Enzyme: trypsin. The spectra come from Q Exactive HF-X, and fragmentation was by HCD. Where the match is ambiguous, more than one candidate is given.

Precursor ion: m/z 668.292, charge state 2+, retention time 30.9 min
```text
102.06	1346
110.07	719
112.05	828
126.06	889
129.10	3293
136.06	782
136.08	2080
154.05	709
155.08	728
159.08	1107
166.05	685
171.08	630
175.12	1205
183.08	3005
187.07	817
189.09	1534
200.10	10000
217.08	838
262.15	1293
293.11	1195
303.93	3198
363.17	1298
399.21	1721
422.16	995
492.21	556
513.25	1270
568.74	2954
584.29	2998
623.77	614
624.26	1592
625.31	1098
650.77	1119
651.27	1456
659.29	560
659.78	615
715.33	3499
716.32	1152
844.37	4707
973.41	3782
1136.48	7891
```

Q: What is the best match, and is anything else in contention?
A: AQYEEMANHSR
Conf.: 0.99

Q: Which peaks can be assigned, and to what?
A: b2+ at 200.10 | y9+ at 1136.48 | y7+ at 844.37 | y8+ at 973.41 | y6+ at 715.33 | b2-NH3+ at 183.08 | y5+ at 584.29 | y9++ at 568.74 | immonium Y at 136.08 | y3+ at 399.21 | y10-NH3++ at 624.26 | immonium E at 102.06 | b3+ at 363.17 | y2+ at 262.15 | y4+ at 513.25 | y1+ at 175.12 | int. YE at 293.11 | int. YEE at 422.16 | immonium H at 110.07 | p-NH3++ at 659.78 | y10-H2O++ at 623.77 | p-H2O++ at 659.29 | b4+ at 492.21

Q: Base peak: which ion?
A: The m/z 200.10 peak is b2+, meaning the first 2 residues (AQ), charge 1+.

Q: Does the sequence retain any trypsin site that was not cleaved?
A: Zero missed sites.